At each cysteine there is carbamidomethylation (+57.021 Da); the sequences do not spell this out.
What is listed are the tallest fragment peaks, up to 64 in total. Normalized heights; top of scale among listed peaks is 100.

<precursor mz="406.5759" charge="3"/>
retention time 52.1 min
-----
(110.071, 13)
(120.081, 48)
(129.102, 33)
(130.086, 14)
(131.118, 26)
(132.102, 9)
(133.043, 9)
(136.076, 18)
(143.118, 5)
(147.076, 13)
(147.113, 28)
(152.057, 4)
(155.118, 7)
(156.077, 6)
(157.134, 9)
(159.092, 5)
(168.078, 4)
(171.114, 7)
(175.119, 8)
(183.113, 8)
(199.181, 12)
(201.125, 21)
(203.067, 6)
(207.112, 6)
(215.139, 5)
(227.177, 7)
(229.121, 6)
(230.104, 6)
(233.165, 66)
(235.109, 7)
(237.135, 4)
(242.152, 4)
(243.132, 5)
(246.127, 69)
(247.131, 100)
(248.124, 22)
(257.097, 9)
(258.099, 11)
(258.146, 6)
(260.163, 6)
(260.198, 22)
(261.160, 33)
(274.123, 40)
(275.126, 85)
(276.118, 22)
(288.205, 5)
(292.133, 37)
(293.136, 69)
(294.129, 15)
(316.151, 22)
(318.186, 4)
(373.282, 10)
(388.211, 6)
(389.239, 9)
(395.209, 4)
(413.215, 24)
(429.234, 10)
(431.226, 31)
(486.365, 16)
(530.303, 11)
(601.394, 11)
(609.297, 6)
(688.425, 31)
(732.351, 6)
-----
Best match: KSGASVSDLILK
Assignment confidence: secure, 99%
Lower-ranked matches: none close
Mods: none | Theoretical neutral mass: 1216.7027 Da | Precursor mass error: +2.6 ppm | Matched intensity: 20% | Bond coverage: 7 of 11 | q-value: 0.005 | Protein: Histone H1/H5 family protein (si:ch211-103n10.5, A0AB13A3U5) | Organism: Danio rerio | Measured neutral mass: 1216.706 Da | Order not fixed by the main ion series: K1-S5
Assignments: 129.102 y1-H2O | 130.086 y1-NH3 | 147.113 y1 | 207.112 b5-H2O(2+) | 260.198 y2 | 373.282 y3 | 413.215 b5-H2O | 431.226 b5 | 486.365 y4 | 601.394 y5 | 688.425 y6 | 732.351 b8

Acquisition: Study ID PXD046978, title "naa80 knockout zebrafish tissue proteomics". Origin (species): Danio rerio. Experimental condition: material: gut; genotype: wild type. Digested with trypsin. Mass spectrometer Orbitrap Exploris 480, fragmentation HCD.